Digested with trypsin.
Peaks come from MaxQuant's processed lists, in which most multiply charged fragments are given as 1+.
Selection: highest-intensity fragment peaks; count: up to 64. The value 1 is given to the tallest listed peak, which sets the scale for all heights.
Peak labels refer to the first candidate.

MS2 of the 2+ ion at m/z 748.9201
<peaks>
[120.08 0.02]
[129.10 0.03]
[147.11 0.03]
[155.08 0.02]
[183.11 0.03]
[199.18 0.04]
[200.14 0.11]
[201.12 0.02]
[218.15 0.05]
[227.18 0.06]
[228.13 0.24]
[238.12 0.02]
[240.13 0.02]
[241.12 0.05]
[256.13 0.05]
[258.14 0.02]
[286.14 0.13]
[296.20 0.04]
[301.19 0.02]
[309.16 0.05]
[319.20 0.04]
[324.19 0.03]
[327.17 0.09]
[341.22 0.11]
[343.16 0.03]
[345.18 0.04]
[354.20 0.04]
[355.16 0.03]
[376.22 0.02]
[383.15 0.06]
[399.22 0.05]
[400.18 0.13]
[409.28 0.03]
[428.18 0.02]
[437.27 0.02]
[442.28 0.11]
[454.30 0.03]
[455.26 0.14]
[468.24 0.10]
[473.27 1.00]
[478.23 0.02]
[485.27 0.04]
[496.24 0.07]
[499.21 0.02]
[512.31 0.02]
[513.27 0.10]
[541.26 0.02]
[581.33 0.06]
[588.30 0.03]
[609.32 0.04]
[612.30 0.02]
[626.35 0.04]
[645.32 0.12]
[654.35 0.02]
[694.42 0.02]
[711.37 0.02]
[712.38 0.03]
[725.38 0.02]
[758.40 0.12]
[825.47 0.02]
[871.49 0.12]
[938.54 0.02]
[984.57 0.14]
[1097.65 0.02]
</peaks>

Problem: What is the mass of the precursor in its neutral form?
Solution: Neutral mass: 1495.826 Da; formula: (m/z − 1.00728) × 2.

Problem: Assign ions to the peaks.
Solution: 147.11 y_1 | 218.15 y_2 | 319.20 y_3 | 376.22 y_4 | 473.27 y_5 | 588.30 y_6 | 645.32 y_7 | 758.40 y_8 | 871.49 y_9 | 984.57 y_10 | 1097.65 y_11 | 286.14 b_3 | 400.18 b_4 | 513.27 b_5 | 626.35 b_6 | 129.10 y_1-H2O | 200.14 y_2-H2O | 201.12 y_2-NH3 | 301.19 y_3-H2O | 455.26 y_5-H2O | 383.15 b_4-NH3 | 496.24 b_5-NH3 | 609.32 b_6-NH3 | 258.14 a_3 | 485.27 a_5 | 155.08 int PG | 199.18 int IL-CO | 227.18 int IL | 228.13 int IN | 238.12 int PGT-H2O | 256.13 int PGT | 327.17 int PGTA | 341.22 int INI | 343.16 int DIN | 399.22 int LLGD | 454.30 int INIL

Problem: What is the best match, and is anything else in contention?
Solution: GDINILLLGDPGTAK, probability 99%